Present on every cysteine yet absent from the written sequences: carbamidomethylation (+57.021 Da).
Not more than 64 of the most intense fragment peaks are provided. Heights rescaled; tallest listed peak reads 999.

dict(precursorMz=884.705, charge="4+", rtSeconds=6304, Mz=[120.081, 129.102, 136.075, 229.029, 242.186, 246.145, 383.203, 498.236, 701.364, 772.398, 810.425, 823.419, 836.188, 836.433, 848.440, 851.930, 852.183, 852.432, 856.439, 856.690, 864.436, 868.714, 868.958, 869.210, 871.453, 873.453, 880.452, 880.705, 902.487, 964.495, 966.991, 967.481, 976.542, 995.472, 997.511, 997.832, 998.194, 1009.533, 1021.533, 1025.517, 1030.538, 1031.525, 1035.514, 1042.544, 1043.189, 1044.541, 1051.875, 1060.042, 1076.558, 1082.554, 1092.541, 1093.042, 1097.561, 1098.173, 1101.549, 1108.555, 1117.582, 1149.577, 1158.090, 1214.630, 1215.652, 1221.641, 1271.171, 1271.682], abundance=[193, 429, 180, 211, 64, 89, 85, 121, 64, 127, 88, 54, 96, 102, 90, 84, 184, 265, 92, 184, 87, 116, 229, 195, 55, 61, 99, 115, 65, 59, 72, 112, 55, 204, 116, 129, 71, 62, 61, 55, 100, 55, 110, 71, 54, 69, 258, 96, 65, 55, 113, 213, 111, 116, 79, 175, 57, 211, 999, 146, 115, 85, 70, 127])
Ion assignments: 246.145 y2 +NL, 383.203 y3 +H, 1031.525 y18++, 1060.042 y19++ +G, 1158.090 y21++ +PV, 772.398 y21+++, 1214.630 y22++ +L, 1271.171 y23++ +I, 242.186 b2 +KL, 701.364 b6, 848.440 b7 +F, 995.472 b8 +M(ox), 498.236 b8++, 1108.555 b9 +I, 1221.641 b10 +L, 1117.582 b20++, 964.495 b26+++, 997.511 b27+++ +V, 1051.875 b28+++ +Y, 1097.561 b29+++ +H, 1149.577 y21-NH3++, 967.481 a8, 880.452 precursor-NH3++++, 120.081 imm. F, 136.075 imm. Y, 880.705 precursor-NH3++++ M+1, 1271.682 y23++ M+1
Best hit: KLAMQEFM(ox)ILPVGAANFREAMRIGAEVYHNL
P(correct): 80%
Other possibilities: KLAM(ox)QEFMILPVGAANFREAMRIGAEVYHNL (10%)
Positional isomers that this scan does not fully resolve.
Species: Homo sapiens | Measured neutral mass: 3534.791 Da

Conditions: This sample is of Homo sapiens origin. Experimental condition: material: frontal cortex; clinical group: Alzheimer's disease. The enzyme used for digestion was Lys-N. MS2 spectra: HCD, acquired on Orbitrap Eclipse.